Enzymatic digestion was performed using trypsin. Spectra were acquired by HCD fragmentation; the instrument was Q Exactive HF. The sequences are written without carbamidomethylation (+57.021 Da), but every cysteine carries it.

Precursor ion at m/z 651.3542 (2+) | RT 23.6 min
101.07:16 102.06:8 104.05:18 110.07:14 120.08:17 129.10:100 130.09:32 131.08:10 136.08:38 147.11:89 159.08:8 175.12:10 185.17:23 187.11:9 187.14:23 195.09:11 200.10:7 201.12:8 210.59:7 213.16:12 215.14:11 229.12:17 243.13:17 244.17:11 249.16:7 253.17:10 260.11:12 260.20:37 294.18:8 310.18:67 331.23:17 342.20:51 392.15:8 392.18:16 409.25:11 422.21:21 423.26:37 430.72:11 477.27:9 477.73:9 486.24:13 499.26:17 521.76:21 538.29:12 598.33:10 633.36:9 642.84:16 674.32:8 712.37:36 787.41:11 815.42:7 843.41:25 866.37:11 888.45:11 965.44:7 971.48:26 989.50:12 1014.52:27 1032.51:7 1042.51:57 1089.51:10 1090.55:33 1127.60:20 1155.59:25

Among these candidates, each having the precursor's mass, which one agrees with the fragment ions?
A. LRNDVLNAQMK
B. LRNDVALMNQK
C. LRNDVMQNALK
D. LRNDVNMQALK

Option D. Matched b and y fragment ions: 5 for A, 5 for B, 11 for C and 14 for D.

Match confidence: 0.99
Explained peaks: y1-H2O+ (129.10), y1+ (147.11), b9+ (1042.51), y2+ (260.20), b6+ (712.37), y1-NH3+ (130.09), a9+ (1014.52), b8+ (971.48), b10+ (1155.59), b7+ (843.41), b9++ (521.76), b7++ (422.21), a10+ (1127.60), immonium M (104.05), y3+ (331.23), b4+ (499.26), immonium Q (101.07), prec-NH3++ (642.84), b8++ (486.24), int MQ (260.11), b2-NH3+ (253.17), b5+ (598.33), b8-NH3++ (477.73), a7+ (815.42), y9+ (1032.51), int QA (200.10)